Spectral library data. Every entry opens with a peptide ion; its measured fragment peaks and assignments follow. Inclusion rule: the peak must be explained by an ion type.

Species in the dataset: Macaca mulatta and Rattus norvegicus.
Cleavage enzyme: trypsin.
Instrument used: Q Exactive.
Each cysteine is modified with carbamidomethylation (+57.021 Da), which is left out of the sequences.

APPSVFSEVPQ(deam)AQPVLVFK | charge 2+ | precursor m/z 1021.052
141.101 | 387 = a(2);
147.112 | 154 = y(1);
169.096 | 395 = b(2);
169.132 | 117 = int. VP-CO;
185.091 | 65 = int. PS;
197.127 | 164 = int. VP;
226.117 | 153 = int. QP;
227.101 | 63 = int. PQ(deam);
264.132 | 116 = int. PPS-H2O;
266.149 | 143 = b(3);
282.142 | 128 = int. PPS;
294.179 | 245 = y(2);
310.210 | 130 = int. PVL;
335.168 | 197 = b(4)-H2O;
353.178 | 69 = b(4);
381.209 | 238 = int. PPSV;
393.247 | 123 = y(3);
409.278 | 70 = int. PVLV;
424.252 | 122 = a(5);
426.195 | 266 = int. PQ(deam)AQ;
434.239 | 222 = b(5)-H2O;
452.244 | 247 = b(5);
506.329 | 136 = y(4);
528.275 | 142 = int. PPSVF;
599.311 | 150 = b(6);
622.313 | 116 = int. PQ(deam)AQPV;
702.452 | 540 = y(6);
797.372 | 56 = b(8)-H2O;
815.381 | 199 = b(8);
896.443 | 61 = b(9)-H2O;
901.544 | 117 = y(8);
914.457 | 320 = b(9);
985.525 | 140 = y(18)++;
986.031 | 188 = y(18)++ M+1;
1127.641 | 999 = y(10);
1226.702 | 191 = y(11);
1339.640 | 58 = b(13);
1355.763 | 95 = y(12);
1442.779 | 163 = y(13);
1443.778 | 179 = y(13) M+1;
1589.850 | 293 = y(14);
1590.859 | 321 = y(14) M+1;
1872.977 | 267 = y(17)
Certainty: strong, 95%